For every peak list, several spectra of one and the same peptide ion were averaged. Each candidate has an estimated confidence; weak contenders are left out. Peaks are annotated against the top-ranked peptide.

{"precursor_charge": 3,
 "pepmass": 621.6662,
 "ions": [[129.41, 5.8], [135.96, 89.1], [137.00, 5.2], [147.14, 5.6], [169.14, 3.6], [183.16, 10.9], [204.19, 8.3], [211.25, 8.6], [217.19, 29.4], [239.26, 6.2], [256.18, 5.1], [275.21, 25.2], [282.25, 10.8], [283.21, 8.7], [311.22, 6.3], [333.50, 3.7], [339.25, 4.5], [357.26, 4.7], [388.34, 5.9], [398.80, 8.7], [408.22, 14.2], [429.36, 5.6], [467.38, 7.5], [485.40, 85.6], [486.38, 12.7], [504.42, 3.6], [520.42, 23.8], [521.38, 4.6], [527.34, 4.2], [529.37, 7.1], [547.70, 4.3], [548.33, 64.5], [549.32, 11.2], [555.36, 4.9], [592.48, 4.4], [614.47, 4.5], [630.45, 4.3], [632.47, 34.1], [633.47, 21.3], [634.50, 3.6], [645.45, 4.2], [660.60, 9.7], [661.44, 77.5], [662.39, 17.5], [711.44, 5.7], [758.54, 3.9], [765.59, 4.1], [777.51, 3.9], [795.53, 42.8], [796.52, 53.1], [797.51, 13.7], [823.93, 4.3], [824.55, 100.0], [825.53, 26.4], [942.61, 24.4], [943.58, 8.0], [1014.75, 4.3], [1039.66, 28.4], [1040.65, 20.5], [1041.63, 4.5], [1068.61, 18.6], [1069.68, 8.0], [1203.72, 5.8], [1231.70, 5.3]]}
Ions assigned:
- 147.14: y1 +K
- 204.19: y2 +G
- 275.21: y3 +A
- 388.34: y4 +L
- 485.40: y5 +P
- 632.47: y6 +F
- 795.53: y7 +Y
- 942.61: y8 +F
- 1039.66: y9 +P
- 520.42: y9(2+)
- 256.18: b2 +VR
- 548.33: b4 +YE
- 661.44: b5 +I
- 824.55: b6 +Y
- 1068.61: b8 +PF
- 1231.70: b9 +Y
- 467.38: y5-H2O
- 614.47: y6-H2O
- 239.26: b2-NH3
- 796.52: a6
- 135.96: imm(Y)
- 486.38: y5 13C
- 549.32: b4 13C
- 662.39: b5 13C
- 825.53: b6 13C
- 943.58: y8 13C
- 1040.65: y9 13C
- 1069.68: b8 13C
Proposed peptide: VRYEIYPFYFPLAGK
Confidence: near certain
Elemental formula: C94H131N19O21
Theoretical neutral mass: 1861.9767 Da
Explained intensity: 76%
Bond coverage: 12 of 14
Residues whose order the peaks leave open: V1-R2, Y3-E4

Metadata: The sample under study is from Zea mays. Fragment ions were generated by HCD. Fragment tolerance: 0.5 m/z.